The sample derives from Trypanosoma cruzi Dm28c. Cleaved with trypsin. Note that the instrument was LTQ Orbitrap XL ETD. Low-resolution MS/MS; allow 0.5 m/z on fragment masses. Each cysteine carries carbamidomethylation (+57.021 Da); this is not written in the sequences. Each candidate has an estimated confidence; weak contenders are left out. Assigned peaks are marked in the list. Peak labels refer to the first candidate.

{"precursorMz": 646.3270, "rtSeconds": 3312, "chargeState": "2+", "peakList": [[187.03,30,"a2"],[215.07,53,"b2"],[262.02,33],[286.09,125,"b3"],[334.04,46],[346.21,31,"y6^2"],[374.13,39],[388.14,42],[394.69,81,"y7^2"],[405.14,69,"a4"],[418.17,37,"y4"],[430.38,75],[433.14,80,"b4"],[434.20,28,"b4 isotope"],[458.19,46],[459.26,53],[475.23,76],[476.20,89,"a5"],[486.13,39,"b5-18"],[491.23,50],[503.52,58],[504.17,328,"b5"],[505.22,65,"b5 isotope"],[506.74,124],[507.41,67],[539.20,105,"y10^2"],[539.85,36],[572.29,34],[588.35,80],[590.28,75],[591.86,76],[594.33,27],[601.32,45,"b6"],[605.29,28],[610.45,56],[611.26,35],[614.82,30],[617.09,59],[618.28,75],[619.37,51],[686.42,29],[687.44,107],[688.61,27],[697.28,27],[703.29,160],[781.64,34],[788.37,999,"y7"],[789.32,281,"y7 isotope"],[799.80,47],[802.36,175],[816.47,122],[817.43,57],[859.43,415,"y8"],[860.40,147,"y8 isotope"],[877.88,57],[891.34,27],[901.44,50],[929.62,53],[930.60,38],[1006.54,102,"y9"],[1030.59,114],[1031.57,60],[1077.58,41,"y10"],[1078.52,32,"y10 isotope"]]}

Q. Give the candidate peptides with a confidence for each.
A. DVAFAPLCAATR
Confidence: firm, 99%

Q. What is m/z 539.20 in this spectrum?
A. The signal at m/z 539.20 corresponds to y10^2, namely the last 10 residues (AFAPLCAATR), charge 2+.

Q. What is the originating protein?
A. Protein transport protein Sec13 (TCDM_00420, V5BBN7), residues 256 to 267.

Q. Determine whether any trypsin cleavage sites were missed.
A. No, none.